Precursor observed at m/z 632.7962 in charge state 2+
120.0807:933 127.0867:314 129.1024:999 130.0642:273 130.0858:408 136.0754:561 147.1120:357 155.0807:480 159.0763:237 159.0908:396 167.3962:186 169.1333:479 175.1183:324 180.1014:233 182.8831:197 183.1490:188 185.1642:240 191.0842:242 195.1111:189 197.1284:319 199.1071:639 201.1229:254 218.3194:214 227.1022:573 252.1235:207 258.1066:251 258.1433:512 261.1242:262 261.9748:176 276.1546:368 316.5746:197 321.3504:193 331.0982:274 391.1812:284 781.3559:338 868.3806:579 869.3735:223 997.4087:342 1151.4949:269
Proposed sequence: IGPESFGWDEK
Confidence: high, 99%
Molecular formula: C58H81N13O19; Calculated monoisotopic mass: 1263.5772 Da; Explained intensity: 40%; Backbone bonds with an ion: 6 of 10; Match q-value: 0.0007; Observed mass: 1263.578 Da; Specificity: one end was not made by the enzyme
Annotated peaks:
120.0807	F immonium
129.1024	y1-H2O
130.0858	y1-NH3
147.1120	y1
159.0908	W immonium
258.1433	y2-H2O
276.1546	y2
391.1812	y3
781.3559	y6
868.3806	y7
1151.4949	y10

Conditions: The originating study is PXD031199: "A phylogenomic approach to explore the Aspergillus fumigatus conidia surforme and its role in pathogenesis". Recorded for this sample: material: conidial surface peptides (trypsin shaving); medium: potato dextrose agar. The digestion used trypsin. The mass spectrometer was Q Exactive HF.